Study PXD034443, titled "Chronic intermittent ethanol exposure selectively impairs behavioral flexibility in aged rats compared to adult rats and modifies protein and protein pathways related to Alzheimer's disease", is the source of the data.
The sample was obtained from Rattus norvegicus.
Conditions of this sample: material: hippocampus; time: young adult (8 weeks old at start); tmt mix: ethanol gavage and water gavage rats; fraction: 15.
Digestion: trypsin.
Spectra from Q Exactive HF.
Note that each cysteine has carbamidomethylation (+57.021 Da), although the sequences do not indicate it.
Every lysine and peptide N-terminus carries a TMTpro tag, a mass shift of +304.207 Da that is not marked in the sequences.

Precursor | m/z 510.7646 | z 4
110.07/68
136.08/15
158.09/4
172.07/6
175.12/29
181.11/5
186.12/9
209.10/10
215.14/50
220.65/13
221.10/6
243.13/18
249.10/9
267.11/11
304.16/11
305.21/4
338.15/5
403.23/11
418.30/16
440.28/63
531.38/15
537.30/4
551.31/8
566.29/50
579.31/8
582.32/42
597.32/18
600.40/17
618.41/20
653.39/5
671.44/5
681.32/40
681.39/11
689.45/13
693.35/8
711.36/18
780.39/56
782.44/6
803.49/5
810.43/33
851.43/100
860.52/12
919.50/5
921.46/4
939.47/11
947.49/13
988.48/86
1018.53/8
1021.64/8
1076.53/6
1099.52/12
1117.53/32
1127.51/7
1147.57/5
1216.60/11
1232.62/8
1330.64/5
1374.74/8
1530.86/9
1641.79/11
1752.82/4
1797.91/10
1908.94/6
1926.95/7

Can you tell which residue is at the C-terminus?
Arginine, written R.

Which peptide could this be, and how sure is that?
IEYNVEHAVDYVER, firm

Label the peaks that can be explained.
y1 175.12, y2 304.16, y3 403.23, y4 566.29, y5 681.32, y6 780.39, y7 851.43, y8 988.48, y9 1117.53, y10 1216.60, y11 1330.64, b1 418.30, y1-NH3 158.09, y9-H2O 1099.52, HA-CO internal 181.11, HA internal 209.10, EH-H2O internal 249.10, EH internal 267.11, EHA internal 338.15, immonium H 110.07, immonium Y 136.08, whole tag 305.21

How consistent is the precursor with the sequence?
Calc. m/z 510.7644, error +0.4 ppm.

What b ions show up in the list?
b1.

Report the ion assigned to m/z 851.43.
Ion: y7. m/z: 851.43. Corresponds to the last 7 residues (AVDYVER), charge 1+.